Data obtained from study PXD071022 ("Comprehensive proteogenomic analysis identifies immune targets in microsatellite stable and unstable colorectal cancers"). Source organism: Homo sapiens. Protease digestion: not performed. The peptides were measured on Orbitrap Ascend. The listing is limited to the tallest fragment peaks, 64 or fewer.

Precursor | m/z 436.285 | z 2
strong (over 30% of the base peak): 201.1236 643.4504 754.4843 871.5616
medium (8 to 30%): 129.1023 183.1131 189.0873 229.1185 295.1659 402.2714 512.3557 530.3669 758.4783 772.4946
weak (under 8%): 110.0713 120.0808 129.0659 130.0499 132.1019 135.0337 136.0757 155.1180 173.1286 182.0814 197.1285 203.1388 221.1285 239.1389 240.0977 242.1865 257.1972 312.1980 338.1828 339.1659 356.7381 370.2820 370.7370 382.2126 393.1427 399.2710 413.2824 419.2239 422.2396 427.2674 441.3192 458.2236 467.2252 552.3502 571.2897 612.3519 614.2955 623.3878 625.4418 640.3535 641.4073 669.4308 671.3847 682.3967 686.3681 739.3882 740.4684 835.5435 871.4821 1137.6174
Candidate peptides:
1) VELKKAAL [near certain]
PTMs: none
Explained intensity: 65%
Bond coverage: 6 of 7
From protein: DNA-dependent protein kinase catalytic subunit (PRKDC, P78527)
Species: Homo sapiens
Order taken from the database: K5-A6
Assigned peaks: 132.1019 = y1 | 201.1236 = a2 | 203.1388 = y2 | 229.1185 = b2 | 242.1865 = int(LK) | 257.1972 = int(KK) | 370.2820 = int(LKK) | 370.7370 = b7 2+ | 399.2710 = int(KKAA) | 402.2714 = y4 | 441.3192 = int(LKKA) | 530.3669 = y5 | 643.4504 = y6 | 669.4308 = b6 | 740.4684 = b7 | 754.4843 = y7-H2O | 772.4946 = y7 | 871.5616 = parent